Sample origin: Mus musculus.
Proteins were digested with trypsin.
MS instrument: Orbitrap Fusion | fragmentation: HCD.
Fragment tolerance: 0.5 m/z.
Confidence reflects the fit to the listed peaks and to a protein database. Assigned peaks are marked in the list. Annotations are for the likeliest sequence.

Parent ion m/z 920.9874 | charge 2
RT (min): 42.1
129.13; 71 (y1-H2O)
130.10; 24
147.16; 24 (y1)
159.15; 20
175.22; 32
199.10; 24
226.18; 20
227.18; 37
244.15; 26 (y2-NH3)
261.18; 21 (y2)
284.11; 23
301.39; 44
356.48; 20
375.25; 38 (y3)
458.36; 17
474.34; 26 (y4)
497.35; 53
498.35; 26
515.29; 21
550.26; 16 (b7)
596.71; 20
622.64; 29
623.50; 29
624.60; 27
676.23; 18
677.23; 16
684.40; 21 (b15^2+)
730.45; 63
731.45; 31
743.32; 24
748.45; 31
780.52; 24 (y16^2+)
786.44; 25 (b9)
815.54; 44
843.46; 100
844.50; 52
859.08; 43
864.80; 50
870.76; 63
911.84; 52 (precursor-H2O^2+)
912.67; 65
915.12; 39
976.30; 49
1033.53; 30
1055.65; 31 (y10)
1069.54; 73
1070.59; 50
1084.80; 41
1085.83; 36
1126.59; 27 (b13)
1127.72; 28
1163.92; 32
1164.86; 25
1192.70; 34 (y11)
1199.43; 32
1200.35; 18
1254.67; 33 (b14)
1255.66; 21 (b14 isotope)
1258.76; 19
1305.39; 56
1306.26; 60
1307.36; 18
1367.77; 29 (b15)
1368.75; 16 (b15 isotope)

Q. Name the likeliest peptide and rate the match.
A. [-17.0265]-QAVGPGGVHSGPVQIVNNK
How sure: 0.99

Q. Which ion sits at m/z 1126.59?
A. m/z 1126.59 is labelled b13, which refers to the first 13 residues (QAVGPGGVHSGPV), charge 1+.

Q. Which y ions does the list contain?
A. y1, y2, y3, y4, y10, y11 and y16.

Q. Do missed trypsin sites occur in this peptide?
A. It has none.